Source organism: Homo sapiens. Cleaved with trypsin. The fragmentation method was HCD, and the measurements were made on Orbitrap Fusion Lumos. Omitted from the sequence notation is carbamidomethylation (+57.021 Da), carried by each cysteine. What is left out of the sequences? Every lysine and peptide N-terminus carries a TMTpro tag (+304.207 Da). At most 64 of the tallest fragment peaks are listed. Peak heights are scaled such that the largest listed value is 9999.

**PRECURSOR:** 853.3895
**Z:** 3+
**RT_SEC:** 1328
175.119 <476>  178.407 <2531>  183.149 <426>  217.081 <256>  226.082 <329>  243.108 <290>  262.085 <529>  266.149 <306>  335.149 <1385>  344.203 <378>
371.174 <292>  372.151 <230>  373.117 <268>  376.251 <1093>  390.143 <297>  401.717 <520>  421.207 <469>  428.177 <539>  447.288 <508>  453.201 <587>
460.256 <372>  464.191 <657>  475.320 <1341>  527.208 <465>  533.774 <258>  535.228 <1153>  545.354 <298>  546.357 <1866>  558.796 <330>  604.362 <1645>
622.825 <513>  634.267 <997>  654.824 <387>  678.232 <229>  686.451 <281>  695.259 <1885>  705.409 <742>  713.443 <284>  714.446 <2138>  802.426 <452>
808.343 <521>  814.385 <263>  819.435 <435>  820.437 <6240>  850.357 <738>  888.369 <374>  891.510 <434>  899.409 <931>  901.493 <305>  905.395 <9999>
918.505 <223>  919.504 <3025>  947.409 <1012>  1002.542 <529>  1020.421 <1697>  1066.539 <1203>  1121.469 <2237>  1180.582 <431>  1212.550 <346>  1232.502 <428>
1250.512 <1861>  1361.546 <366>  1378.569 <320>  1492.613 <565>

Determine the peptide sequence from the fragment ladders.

A precursor at m/z 853.3895 with charge 3+ means a neutral mass of 2557.147 Da.

For the y series, read from the C-terminus and start from water plus a proton (19.018):
y1 175.119: +156.101 = R
y2 335.149: +160.030 = C(+57.02)
y3 464.191: +129.042 = E
y4 535.228: +71.037 = A
y5 695.259: +160.031 = C(+57.02)
y6 808.343: +113.084 = L/I
y7 905.395: +97.052 = P
y8 1020.421: +115.026 = D
y9 1121.469: +101.048 = T
y10 1250.512: +129.043 = E
y11 1378.569: +128.057 = Q
y12 1492.613: +114.044 = N
Final y -> MH+: 1065.54 = a stretch that the mass alone does not identify

b ions: N-terminus first, starting mass one proton (1.007):
b1 376.251: +375.244 = A with the terminal +304.21
b2 475.320: +99.069 = V
b3 604.362: +129.042 = E
b4 705.409: +101.047 = T
b5 820.437: +115.028 = D
b6 919.504: +99.067 = V
b7 1066.539: +147.035 = M(+15.99)
b8 1180.582: +114.043 = N

The peptide AVETDVM(ox)NQETDPLCAECR is the match, with a theoretical mass of 2557.142 Da. The steps do not tell L from I, so the letters chosen there are not shown by the ladders.

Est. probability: 99%
Assigned peaks: 175.119 is y1 | 217.081 is internal-TD | 243.108 is internal-NQ | 262.085 is internal-M(ox)N | 335.149 is y2 | 371.174 is internal-PLC | 372.151 is internal-NQE | 376.251 is b1 | 390.143 is internal-M(ox)NQ | 453.201 is y7++ | 464.191 is y3 | 475.320 is b2 | 535.228 is y4 | 604.362 is b3 | 678.232 is y5-NH3 | 695.259 is y5 | 705.409 is b4 | 802.426 is b5-H2O | 808.343 is y6 | 820.437 is b5 | 888.369 is y7-NH3 | 891.510 is a6 | 901.493 is b6-H2O | 905.395 is y7 | 919.504 is b6 | 1002.542 is b7-CH4SO | 1020.421 is y8 | 1066.539 is b7 | 1121.469 is y9 | 1180.582 is b8 | 1232.502 is y10-H2O | 1250.512 is y10 | 1361.546 is y11-NH3 | 1378.569 is y11 | 1492.613 is y12
Another precursor seems to contribute: AAVPAPPPEPEGQDPPAPSQDTS (3+, m/z 853.76): 447.288 is b2 | 546.357 is b3 | 634.267 is y6 | 714.446 is b5 | 899.409 is y9